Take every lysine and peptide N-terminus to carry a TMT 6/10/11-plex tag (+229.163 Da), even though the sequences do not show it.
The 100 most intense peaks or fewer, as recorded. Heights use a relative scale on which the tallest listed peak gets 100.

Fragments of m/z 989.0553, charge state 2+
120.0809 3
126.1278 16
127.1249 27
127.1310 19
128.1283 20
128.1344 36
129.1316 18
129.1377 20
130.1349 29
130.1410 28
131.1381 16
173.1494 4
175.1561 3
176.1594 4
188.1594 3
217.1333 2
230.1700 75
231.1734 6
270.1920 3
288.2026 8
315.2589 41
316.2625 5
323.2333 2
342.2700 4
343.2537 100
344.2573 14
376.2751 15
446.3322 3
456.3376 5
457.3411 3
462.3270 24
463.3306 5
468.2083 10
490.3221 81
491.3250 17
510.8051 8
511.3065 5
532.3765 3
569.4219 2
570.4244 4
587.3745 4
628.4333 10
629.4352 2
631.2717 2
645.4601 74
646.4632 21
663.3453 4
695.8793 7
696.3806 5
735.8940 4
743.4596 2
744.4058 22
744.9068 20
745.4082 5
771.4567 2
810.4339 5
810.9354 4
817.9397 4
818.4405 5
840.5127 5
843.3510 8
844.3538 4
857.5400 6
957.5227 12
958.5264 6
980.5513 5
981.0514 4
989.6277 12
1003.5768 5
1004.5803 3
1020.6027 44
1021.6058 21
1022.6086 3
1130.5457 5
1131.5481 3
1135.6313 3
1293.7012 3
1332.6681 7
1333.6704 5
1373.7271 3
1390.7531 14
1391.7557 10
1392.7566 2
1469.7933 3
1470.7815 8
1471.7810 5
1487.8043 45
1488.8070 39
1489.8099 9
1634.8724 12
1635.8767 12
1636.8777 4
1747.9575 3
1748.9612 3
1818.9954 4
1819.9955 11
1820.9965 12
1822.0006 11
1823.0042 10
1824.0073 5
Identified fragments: 376.2751 -> y1 +K | 532.3765 -> y2 +R | 645.4601 -> y3 +L | 857.5400 -> y5 +PD | 1020.6027 -> y6 +Y | 510.8051 -> y6++ | 1135.6313 -> y7 +D | 1293.7012 -> y9 +SA | 1390.7531 -> y10 +P | 695.8793 -> y10++ | 1487.8043 -> y11 +P | 744.4058 -> y11++ | 1634.8724 -> y12 +F | 817.9397 -> y12++ | 343.2537 -> b1 +L | 490.3221 -> b2 +F | 587.3745 -> b3 +P | 771.4567 -> b5 +PS | 957.5227 -> b7 +AD | 1332.6681 -> b10 +YPD | 628.4333 -> y3-NH3 | 743.4596 -> y4-NH3 | 840.5127 -> y5-NH3 | 1003.5768 -> y6-NH3 | 1373.7271 -> y10-NH3 | 1469.7933 -> y11-H2O | 1470.7815 -> y11-NH3 | 735.8940 -> y11-NH3++ | 315.2589 -> a1 | 462.3270 -> a2 | 980.5513 -> precursor-NH3++ | 270.1920 -> int(LR) | 468.2083 -> int(PPSAD) | 631.2717 -> int(PPSADY) | 120.0809 -> F immonium | 230.1700 -> cleaved tag | 126.1278 -> reporter | 127.1249 -> reporter | 127.1310 -> reporter | 128.1283 -> reporter | 128.1344 -> reporter | 129.1316 -> reporter | 129.1377 -> reporter | 130.1349 -> reporter | 130.1410 -> reporter | 131.1381 -> reporter | 231.1734 -> cleaved tag M+1 | 316.2625 -> a1 M+1 | 344.2573 -> b1 M+1 | 463.3306 -> a2 M+1 | 491.3250 -> b2 M+1 | 511.3065 -> y6++ M+1 | 629.4352 -> y3-NH3 M+1 | 646.4632 -> y3 M+1 | 696.3806 -> y10++ M+1 | 744.9068 -> y11++ M+1 | 745.4082 -> y11++ M+2 | 818.4405 -> y12++ M+1 | 958.5264 -> b7 M+1 | 981.0514 -> precursor-NH3++ M+1 | 1004.5803 -> y6-NH3 M+1 | 1021.6058 -> y6 M+1 | 1022.6086 -> y6 M+2 | 1333.6704 -> b10 M+1 | 1391.7557 -> y10 M+1 | 1392.7566 -> y10 M+2 | 1471.7810 -> y11-NH3 M+1 | 1488.8070 -> y11 M+1 | 1489.8099 -> y11 M+2 | 1635.8767 -> y12 M+1 | 1636.8777 -> y12 M+2
Possible peptides:
#1 LFPPSADYPDLRK, probability 99%
Mass error: -8.9 ppm
Bonds covered: 11 of 12
Protein's organism: Equus caballus
Precursor neutral mass: 1976.096 Da
Order not shown by the fragments: P9-D10

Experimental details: Sample organism: Equus caballus. The sample: strain: Warmblood; material: gluteus medius muscle; mixed groups: myofibrillar myopathy and control horses in one TMT10 set; extract: RIPA buffer protein extract, tryptic peptides. Peptides were produced with trypsin as the protease. Acquired on Q Exactive HF.